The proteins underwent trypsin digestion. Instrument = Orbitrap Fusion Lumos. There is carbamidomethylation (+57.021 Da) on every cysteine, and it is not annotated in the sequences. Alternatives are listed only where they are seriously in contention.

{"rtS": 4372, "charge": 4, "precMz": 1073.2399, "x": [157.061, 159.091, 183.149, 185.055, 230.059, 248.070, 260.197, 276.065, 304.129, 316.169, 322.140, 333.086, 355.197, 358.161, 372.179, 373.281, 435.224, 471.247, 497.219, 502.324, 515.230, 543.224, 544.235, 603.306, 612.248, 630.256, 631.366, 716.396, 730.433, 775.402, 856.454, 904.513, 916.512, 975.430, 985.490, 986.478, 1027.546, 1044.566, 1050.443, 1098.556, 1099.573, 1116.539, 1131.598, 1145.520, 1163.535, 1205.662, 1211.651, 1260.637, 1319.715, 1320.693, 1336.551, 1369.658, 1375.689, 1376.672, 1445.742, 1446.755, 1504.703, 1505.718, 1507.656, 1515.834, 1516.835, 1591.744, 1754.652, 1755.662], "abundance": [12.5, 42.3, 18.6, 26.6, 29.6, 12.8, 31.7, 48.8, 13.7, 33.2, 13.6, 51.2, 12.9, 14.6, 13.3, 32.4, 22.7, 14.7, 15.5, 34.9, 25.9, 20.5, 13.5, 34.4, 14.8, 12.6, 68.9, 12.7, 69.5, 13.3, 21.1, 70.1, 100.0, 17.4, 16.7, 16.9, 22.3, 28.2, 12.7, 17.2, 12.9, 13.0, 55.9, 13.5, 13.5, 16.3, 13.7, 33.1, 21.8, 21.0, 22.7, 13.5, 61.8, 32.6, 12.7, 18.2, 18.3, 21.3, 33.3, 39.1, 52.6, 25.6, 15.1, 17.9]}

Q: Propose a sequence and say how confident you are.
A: {"CDGPLSVSSFIIPHRPDNEESCNSSEDESQWVEELIK": 0.99}

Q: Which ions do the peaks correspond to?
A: immonium W = 159.09 | a2 = 248.07 | y2 = 260.20 | b2 = 276.07 | internal SSF-H2O = 304.13 | internal SSF = 322.14 | b3 = 333.09 | internal GPLS = 355.20 | internal VEE = 358.16 | internal EEL = 372.18 | y3 = 373.28 | internal SSFI = 435.22 | internal VEEL = 471.25 | y4 = 502.32 | a5 = 515.23 | b5 = 543.22 | internal WVEE = 544.24 | b6-H2O = 612.25 | b6 = 630.26 | y5 = 631.37 | y6 = 730.43 | y7 = 916.51 | y8-NH3 = 1027.55 | y8 = 1044.57 | b10 = 1050.44 | y9 = 1131.60 | b11-H2O = 1145.52 | b11 = 1163.54 | y10 = 1260.64 | y11 = 1375.69 | y12 = 1504.70 | y12 isotope = 1505.72 | y25++ = 1507.66 | y13 = 1591.74